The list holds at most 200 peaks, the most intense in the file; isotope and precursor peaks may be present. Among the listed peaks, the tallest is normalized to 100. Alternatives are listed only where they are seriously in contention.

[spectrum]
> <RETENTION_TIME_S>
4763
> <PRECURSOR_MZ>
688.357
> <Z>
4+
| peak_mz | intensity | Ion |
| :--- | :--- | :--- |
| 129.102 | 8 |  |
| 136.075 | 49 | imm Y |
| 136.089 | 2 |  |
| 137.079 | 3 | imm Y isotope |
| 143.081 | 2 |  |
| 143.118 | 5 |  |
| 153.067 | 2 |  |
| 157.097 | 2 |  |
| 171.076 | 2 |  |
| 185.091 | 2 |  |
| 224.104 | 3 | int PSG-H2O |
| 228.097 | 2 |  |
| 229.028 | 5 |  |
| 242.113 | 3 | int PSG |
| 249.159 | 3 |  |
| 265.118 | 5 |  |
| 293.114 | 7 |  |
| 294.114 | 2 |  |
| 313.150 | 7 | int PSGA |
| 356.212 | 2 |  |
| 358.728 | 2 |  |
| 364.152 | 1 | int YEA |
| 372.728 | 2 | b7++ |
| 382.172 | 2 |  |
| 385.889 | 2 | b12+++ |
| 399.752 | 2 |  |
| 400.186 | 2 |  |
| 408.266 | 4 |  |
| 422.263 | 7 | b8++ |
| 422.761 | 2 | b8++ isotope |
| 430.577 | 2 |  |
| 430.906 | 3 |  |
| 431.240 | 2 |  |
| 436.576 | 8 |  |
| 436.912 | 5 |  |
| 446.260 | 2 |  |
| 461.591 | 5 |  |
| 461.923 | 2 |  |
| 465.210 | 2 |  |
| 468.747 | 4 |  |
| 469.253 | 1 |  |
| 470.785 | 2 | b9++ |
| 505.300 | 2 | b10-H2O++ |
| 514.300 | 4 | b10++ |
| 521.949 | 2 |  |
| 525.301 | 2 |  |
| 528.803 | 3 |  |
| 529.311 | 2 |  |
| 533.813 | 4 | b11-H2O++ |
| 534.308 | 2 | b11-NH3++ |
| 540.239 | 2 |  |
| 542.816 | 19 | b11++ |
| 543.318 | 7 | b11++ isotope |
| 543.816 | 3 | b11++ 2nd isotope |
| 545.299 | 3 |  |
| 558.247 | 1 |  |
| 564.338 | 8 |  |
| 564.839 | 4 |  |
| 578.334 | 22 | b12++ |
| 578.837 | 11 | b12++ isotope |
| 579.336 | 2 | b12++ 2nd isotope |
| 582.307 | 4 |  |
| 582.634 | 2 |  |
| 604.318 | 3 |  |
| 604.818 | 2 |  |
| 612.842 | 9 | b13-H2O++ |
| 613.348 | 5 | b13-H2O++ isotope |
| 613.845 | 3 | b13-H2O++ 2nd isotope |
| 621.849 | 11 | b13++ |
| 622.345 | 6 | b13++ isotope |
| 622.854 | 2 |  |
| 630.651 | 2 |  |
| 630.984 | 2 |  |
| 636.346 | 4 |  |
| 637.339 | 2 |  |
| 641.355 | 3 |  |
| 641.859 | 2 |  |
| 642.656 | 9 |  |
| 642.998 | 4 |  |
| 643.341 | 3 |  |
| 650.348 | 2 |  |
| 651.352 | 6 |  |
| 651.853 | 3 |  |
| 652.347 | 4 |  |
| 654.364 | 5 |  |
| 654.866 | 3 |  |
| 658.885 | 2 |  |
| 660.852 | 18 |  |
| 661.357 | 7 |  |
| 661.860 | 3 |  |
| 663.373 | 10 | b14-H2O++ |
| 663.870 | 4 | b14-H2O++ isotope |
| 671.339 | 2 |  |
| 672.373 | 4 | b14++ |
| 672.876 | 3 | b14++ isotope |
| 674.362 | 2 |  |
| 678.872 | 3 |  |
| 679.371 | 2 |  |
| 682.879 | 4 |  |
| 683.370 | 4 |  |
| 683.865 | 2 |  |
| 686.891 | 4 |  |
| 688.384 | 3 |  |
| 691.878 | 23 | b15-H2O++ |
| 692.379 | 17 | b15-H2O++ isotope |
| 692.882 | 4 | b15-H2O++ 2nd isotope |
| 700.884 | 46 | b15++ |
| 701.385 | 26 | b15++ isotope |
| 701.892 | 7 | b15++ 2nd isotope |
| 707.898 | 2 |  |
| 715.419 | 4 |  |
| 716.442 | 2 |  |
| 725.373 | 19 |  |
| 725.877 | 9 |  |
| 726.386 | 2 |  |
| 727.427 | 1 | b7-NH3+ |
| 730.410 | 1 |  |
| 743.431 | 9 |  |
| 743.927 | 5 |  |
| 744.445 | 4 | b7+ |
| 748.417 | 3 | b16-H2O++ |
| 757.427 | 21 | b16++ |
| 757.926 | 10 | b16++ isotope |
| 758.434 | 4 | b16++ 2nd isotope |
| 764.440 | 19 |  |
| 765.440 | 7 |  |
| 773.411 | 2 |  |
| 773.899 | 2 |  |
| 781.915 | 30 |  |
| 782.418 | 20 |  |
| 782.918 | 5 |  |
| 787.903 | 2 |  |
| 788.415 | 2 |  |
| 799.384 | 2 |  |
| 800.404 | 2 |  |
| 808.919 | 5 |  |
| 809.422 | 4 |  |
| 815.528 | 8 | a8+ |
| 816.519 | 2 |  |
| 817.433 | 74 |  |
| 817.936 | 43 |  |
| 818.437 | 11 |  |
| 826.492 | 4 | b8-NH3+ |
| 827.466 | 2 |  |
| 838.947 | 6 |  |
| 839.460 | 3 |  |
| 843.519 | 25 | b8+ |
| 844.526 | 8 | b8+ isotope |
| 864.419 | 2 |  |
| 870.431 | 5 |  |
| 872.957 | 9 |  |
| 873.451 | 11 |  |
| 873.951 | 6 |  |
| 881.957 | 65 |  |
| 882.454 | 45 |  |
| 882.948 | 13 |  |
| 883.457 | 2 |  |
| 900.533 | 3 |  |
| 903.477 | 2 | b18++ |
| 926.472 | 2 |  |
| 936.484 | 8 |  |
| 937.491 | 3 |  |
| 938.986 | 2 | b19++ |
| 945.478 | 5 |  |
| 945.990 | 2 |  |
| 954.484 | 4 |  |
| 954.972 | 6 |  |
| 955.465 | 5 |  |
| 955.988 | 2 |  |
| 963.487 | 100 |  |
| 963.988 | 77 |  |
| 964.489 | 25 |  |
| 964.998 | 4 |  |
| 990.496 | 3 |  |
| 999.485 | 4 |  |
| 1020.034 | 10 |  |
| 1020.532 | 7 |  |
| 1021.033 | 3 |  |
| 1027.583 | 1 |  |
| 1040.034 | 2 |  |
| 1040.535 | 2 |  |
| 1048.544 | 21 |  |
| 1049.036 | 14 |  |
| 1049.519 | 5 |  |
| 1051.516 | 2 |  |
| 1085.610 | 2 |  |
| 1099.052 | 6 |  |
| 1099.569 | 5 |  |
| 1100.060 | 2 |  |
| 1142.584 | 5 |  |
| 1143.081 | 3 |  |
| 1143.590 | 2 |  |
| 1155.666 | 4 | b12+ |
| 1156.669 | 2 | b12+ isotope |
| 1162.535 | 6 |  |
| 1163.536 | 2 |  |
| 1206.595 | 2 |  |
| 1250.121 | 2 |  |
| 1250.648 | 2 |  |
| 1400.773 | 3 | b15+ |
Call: KGLFRAAVPSGASTGIYEALELRDND
Assignment confidence: good, 90%
Competing matches: none close
Matched intensity: 29%
Bond coverage: 12 of 25
Source protein: Alpha-enolase (ENO1, P06733)
Location: 28-53
Organism: Homo sapiens
Observed mass: 2749.399 Da
Order not fixed by the main ion series: K1-A7, Y17-E18, L20-D26

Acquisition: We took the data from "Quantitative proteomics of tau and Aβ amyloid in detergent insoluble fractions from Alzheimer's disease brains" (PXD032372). The biological material was derived from Homo sapiens. The sample: material: frontal cortex; clinical group: Alzheimer's disease. The protease used was Lys-N. The instrument was Orbitrap Eclipse, and the fragmentation method was HCD.